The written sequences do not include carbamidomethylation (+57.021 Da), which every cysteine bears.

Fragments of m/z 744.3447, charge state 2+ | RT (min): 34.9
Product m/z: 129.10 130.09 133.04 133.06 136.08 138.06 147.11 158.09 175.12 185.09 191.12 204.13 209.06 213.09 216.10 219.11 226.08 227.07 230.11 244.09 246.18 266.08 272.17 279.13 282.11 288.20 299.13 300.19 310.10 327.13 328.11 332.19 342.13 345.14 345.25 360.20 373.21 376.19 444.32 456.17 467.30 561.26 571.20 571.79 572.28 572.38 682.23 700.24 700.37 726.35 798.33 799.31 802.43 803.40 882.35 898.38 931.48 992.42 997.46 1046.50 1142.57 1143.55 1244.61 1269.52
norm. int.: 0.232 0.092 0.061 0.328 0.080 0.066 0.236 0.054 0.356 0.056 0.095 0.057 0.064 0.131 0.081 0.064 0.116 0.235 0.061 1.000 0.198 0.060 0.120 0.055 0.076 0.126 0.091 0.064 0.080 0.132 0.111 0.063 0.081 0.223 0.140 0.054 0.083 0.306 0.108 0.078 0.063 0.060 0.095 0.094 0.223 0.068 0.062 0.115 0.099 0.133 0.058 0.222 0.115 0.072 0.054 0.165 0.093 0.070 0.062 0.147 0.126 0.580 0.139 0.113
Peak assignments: 147.11 is y1 | 246.18 is y2 | 345.25 is y3 | 444.32 is y4 | 572.38 is y5 | 802.43 is y7 | 931.48 is y8 | 1046.50 is y9 | 1143.55 is y10 | 572.28 is y10^2+ | 1244.61 is y11 | 244.09 is b2 | 345.14 is b3 | 129.10 is y1-H2O | 130.09 is y1-NH3 | 226.08 is b2-H2O | 227.07 is b2-NH3 | 327.13 is b3-H2O | 328.11 is b3-NH3 | 216.10 is a2 | 185.09 is int. PD-CO | 213.09 is int. PD | 230.11 is int. QT | 342.13 is int. PDE | 700.24 is int. PDEN[Deamidated]DQ
Best candidate: DQTPDEN[Deamidated]DQVVVK
Match confidence: high, 95%
Not ruled out: DQTPDENDQ[Deamidated]VVVK [very low, 5%]
Precursor error: -2.6 ppm | Taxon: Homo sapiens

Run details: This one is from Homo sapiens. Recorded for this sample: clinical group: histologically normal; time: fetal; material: heart; extract: basic reversed-phase peptide fractionation; method: basic reversed-phase fractionation, LTQ Orbitrap Elite; fraction: 16. Enzymatic digestion was performed using trypsin. The technique used to fragment the peptides was HCD.